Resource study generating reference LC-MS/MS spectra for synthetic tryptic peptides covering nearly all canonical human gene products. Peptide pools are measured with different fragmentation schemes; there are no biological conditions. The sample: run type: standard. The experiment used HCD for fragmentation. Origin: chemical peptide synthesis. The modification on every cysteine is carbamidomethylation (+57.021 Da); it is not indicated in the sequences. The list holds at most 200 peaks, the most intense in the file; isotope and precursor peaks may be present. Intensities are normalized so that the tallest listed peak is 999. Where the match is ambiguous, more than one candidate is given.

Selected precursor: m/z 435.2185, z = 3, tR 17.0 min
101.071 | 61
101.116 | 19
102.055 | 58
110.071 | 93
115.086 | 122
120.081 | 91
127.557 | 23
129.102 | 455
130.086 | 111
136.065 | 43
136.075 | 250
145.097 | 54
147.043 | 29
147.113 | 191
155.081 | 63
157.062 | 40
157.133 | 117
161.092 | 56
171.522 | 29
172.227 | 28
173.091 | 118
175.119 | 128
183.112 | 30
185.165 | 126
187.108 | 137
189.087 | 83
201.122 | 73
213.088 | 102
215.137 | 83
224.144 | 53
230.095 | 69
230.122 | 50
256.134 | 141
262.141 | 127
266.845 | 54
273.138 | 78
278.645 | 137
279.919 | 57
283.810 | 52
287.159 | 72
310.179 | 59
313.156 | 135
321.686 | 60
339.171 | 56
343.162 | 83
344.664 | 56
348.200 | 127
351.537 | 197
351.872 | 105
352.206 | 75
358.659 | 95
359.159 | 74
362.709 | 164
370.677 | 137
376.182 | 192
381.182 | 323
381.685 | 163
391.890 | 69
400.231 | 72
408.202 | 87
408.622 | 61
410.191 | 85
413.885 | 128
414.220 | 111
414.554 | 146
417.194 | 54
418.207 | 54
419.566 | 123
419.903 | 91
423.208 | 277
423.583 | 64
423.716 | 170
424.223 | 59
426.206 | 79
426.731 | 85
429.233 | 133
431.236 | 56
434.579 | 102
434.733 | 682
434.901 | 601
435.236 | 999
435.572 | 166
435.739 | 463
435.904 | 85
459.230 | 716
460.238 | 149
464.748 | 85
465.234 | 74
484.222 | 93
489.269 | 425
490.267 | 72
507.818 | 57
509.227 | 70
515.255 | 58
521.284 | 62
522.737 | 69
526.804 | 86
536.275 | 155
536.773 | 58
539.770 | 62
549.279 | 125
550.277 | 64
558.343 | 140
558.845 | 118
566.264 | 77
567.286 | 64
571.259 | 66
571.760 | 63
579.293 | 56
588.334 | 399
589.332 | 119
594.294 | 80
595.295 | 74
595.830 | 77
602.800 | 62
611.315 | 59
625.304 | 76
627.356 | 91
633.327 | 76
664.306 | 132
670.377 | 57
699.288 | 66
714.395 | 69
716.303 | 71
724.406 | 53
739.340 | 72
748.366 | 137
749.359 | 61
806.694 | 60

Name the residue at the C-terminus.
Lysine [K].

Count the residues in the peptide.
It has 11 residues.

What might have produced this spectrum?
#1 SRSQPCVLNDK (confidence 99%)

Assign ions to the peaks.
y1 147.11 | y2 262.14 | y3 376.18 | y4 489.27 | y5 588.33 | y6 748.37 | y7++ 423.21 | b4 459.23 | b4++ 230.12 | b5++ 278.65 | b6 716.30 | b6++ 358.66 | b7++ 408.20 | y1-H2O 129.10 | y1-NH3 130.09 | b3-H2O 313.16 | b6-NH3 699.29 | a4 431.24 | internal-LND 343.16 | Q immonium 101.07 | b6++ isotope 359.16

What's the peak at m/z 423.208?
The ion y7++ gives the peak at m/z 423.208; it corresponds to the last 7 residues (PCVLNDK), charge 2+.

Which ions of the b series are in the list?
b4, b5, b6 and b7.

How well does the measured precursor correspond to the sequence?
We calculate m/z 435.2190, so the error is -1.0 ppm.